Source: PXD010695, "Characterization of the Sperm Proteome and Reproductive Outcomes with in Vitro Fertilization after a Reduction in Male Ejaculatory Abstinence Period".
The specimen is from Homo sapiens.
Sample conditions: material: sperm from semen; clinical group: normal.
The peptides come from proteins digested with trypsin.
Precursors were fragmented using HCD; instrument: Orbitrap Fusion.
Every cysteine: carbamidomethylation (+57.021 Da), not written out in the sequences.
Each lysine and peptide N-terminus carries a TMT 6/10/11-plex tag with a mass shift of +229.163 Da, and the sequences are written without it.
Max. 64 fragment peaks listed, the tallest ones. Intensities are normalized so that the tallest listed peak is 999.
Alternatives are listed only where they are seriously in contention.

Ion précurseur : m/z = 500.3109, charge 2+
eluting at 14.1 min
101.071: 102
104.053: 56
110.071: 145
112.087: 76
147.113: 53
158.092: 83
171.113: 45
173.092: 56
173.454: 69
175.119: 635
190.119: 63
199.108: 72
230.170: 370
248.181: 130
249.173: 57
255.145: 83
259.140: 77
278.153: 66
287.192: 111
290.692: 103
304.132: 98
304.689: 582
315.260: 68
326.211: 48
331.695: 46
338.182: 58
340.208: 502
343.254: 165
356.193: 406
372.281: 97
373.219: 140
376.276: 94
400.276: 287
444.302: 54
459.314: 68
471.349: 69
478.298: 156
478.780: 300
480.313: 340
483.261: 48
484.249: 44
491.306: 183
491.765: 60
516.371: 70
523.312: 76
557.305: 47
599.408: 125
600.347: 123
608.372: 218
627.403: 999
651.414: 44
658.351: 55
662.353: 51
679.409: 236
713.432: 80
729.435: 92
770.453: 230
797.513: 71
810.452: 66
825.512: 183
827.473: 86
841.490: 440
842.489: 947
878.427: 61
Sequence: GLVQPTR
Assignment confidence: 0.90
Lower-ranked matches: n/a
Molecular formula: C41[13C]4H79N12[15N]O12
Intensity explained: 38%
From protein: Glutathione S-transferase class-mu 26 kDa isozyme (P08515)
Protein positions: 12-18
Protein's organism: Schistosoma japonicum
Observed mass: 998.607 Da
Order taken from the database: V3-Q4, P5-T6
Identified fragments:
175.119	y1
373.219	y3
600.347	y5
713.432	y6
287.192	b1
400.276	b2
627.403	b4
158.092	y1-NH3
259.140	y2-NH3
356.193	y3-NH3
484.249	y4-NH3
372.281	a2
471.349	a3
599.408	a4
491.306	precursor-H2O++
101.071	Q immonium
112.087	R-NH3 immonium
230.170	whole tag